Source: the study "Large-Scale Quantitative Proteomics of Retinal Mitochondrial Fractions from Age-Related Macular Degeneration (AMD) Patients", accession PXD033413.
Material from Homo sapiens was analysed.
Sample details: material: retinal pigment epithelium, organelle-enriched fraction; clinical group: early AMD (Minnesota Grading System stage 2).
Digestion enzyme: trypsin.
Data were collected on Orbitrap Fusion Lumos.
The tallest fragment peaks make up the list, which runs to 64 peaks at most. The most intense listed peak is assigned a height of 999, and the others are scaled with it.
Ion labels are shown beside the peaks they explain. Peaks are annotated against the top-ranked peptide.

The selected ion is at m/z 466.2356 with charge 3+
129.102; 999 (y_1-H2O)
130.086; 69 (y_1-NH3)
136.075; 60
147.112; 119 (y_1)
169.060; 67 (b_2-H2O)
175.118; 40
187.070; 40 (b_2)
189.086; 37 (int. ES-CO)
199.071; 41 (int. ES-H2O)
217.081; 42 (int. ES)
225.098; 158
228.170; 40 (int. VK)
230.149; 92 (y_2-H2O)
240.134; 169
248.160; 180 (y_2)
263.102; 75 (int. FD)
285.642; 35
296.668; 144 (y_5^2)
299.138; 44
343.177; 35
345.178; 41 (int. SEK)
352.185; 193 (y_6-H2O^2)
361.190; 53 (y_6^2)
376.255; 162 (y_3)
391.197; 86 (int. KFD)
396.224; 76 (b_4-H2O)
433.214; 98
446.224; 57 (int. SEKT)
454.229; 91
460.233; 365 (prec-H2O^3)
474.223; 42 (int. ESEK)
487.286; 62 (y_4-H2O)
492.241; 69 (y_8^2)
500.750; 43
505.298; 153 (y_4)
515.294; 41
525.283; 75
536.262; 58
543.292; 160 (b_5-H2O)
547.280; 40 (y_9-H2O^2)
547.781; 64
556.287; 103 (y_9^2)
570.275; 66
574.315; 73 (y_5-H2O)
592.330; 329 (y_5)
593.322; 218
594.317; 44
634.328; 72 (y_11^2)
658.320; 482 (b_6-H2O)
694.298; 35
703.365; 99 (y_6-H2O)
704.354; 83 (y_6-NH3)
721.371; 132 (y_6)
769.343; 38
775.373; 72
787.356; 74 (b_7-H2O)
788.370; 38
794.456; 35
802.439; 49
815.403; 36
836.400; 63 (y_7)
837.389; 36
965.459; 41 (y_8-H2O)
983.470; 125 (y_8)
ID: EGVKFDESEKTK (99%)
Molecular formula: C60H97N15O23 | Calculated monoisotopic mass: 1395.6882 Da | Matched intensity: 76% | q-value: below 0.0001 | Protein match: Endoplasmin (HSP90B1, P14625) | Organism: Homo sapiens | Neutral mass: 1395.685 Da | Stretches of unproven order: none